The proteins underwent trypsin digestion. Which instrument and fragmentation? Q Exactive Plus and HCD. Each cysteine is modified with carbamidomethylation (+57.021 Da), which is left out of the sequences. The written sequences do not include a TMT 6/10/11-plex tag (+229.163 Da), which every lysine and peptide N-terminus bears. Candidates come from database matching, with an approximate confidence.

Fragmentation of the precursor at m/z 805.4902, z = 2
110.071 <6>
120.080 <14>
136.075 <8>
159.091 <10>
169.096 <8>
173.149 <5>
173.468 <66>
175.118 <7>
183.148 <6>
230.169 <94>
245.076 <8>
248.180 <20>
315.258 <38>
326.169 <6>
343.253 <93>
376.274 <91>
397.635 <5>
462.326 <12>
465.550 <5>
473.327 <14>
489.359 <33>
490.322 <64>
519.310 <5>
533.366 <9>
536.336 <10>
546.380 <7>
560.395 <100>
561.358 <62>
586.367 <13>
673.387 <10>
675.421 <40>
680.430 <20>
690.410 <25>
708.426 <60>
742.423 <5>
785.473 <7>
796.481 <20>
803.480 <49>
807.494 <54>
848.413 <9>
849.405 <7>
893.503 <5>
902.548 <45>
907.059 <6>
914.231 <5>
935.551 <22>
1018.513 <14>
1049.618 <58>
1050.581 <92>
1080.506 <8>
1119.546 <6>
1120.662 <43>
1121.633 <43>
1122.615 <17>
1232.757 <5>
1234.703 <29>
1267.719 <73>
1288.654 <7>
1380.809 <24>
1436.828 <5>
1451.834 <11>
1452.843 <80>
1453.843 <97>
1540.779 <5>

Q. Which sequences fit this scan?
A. LFAFVQDALK
Probability correct: 0.99

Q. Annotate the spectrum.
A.
mz,ion
120.080,imm(F)
230.169,cleaved tag
315.258,a1
343.253,b1
376.274,y1
462.326,a2
489.359,y2
490.322,b2
533.366,a3
560.395,y3
561.358,b3
675.421,y4
680.430,a4
690.410,b4-H2O
708.426,b4
785.473,y5-H2O
796.481,precursor-H2O++
803.480,y5
807.494,b5
902.548,y6
935.551,b6
1049.618,y7
1050.581,b7
1120.662,y8
1234.703,b9
1267.719,y9